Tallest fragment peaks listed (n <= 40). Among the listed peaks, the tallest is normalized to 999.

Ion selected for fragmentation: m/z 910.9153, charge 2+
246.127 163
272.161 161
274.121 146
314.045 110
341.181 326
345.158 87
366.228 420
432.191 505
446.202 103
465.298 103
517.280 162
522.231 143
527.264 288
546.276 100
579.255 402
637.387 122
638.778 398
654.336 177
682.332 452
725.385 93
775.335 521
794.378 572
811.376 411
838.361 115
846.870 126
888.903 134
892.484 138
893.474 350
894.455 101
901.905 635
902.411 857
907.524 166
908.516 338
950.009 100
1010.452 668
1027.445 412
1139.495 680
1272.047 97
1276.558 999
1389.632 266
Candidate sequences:
1. TGIC(+57.02)IHETDSKGNC(+57.02)TK [99%]
Formula: C72H121N23O28S2 | Calculated monoisotopic mass: 1819.8193 Da | Explained intensity: 74% | Bond coverage: 8 of 15 | Protein's organism: Homo sapiens | Order taken from the database: T1-I3, T8-D9, S10-K11, N13-K16
Annotated peaks: y4 = 522.23 | y5 = 579.26 | y7 = 794.38 | y9 = 1010.45 | y10 = 1139.50 | y11 = 1276.56 | y11²⁺ = 638.78 | y12 = 1389.63 | y13²⁺ = 775.34 | b3 = 272.16 | b4 = 432.19 | b6 = 682.33 | b7 = 811.38 | b9 = 1027.45 | y8-H2O²⁺ = 446.20 | b5-H2O = 527.26 | a6 = 654.34 | precursor-H2O²⁺ = 901.91 | precursor-NH3²⁺ = 902.41 | int IC(+57.02)-CO = 246.13 | int IC(+57.02) = 274.12

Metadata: Source species: Homo sapiens. Recorded for this sample: extract: whole proteome; method: triplex SILAC (light/medium/heavy), basic reversed-phase fractionation, Q Exactive; silac mix: light lenalidomide 1 uM, medium lenalidomide 10 uM, heavy DMSO; fraction: 14. Proteins were proteolysed with trypsin. Method used for fragmentation: HCD.